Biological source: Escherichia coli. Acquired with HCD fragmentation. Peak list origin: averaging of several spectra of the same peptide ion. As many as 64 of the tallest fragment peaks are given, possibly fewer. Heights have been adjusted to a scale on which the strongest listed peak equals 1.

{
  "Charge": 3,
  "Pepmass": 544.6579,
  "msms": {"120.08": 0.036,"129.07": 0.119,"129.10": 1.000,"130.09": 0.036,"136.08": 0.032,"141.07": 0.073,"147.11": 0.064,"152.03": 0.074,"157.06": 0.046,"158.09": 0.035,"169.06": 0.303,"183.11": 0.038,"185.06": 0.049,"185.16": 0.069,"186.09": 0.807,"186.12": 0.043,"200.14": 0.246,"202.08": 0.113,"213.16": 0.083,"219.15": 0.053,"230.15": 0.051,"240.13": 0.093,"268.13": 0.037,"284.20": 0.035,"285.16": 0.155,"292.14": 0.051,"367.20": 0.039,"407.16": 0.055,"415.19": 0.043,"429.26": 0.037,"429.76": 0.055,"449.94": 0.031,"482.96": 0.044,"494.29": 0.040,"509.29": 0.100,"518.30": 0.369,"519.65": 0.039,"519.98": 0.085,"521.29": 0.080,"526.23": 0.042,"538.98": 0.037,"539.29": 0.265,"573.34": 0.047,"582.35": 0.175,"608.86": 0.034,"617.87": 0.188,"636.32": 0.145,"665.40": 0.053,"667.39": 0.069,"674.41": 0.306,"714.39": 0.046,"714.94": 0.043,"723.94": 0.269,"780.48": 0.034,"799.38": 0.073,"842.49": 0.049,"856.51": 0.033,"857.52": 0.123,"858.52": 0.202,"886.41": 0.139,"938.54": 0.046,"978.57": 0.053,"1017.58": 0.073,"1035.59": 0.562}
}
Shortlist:
1. GQVLAKPGTIKPH[+57.0215]TK - 0.99
Elemental formula: C73H126N22O20
Calculated mass: 1630.9519 Da
Intensity explained: 74%
Bonds covered: 10 of 14
Order not shown by the fragments: G1-Q2, G8-T9, P12-T14
Peaks accounted for: 147.11 y1 +K | 539.29 y4 +PH[+57.0215]T | 667.39 y5 +K | 780.48 y6 +I | 938.54 y8 +GT | 1035.59 y9 +P | 518.30 y9 2+ | 582.35 y10 2+ +K | 617.87 y11 2+ +A | 674.41 y12 2+ +L | 449.94 y12 3+ | 723.94 y13 2+ +V | 482.96 y13 3+ | 186.09 b2 +GQ | 285.16 b3 +V | 129.10 y1-H2O | 130.09 y1-NH3 | 230.15 y2-H2O | 521.29 y4-H2O | 1017.58 y9-H2O | 509.29 y9-H2O 2+ | 573.34 y10-H2O 2+ | 608.86 y11-H2O 2+ | 665.40 y12-H2O 2+ | 714.94 y13-H2O 2+ | 169.06 b2-NH3 | 268.13 b3-NH3 | 158.09 a2 | 538.98 parent-NH3 3+ | 185.16 int(VL-CO) | 200.14 int(AK) | 213.16 int(VL) | 284.20 int(VLA) | 292.14 int(PH[+57.0215])